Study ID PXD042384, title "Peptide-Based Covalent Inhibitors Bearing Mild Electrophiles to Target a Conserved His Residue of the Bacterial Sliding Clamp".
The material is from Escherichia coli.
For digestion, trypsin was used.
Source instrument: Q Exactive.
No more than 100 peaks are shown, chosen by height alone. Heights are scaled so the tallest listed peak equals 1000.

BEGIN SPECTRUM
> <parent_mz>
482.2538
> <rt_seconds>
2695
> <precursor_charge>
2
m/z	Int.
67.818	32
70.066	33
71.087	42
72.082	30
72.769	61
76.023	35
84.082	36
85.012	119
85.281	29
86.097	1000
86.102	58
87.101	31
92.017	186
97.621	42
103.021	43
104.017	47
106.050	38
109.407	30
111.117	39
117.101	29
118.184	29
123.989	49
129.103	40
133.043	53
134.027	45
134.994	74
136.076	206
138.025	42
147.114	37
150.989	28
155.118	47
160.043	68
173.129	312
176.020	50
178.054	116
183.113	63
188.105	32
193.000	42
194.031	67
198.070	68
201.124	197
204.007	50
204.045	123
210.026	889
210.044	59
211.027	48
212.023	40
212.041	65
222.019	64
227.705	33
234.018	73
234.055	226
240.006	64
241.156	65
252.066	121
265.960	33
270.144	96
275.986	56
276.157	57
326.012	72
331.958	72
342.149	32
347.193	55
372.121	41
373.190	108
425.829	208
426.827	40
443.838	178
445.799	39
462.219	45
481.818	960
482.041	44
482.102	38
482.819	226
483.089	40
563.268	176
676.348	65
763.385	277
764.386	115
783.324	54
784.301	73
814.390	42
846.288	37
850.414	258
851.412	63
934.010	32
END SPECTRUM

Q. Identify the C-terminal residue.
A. That is lysine (K).

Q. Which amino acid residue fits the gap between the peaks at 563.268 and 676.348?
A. The difference is 113.080, which corresponds to leucine or isoleucine (L/I), residue mass 113.084.

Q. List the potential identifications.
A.
#1 LSSLTDAEK: 0.99

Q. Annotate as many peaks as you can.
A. 86.097 immonium L/I, 173.129 a2, 763.385 y7, 850.414 y8, 201.124 b2, 563.268 y5, 764.386 y7 M+1, 373.190 y7-H2O²⁺, 270.144 b3-H2O, 676.348 y6, 851.412 y8 M+1, 183.113 b2-H2O, 276.157 y2, 347.193 y3, 462.219 y4, 129.103 y1-H2O, 147.114 y1, 84.082 immonium K-NH3, 87.101 immonium L/I M+1

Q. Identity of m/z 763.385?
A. m/z 763.385 = y7; the last 7 residues (SLTDAEK), charge 1+.

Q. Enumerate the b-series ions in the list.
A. b2.

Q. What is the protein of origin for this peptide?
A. L-threonine dehydratase catabolic TdcB (tdcB, P0AGF8), residues 66 to 74.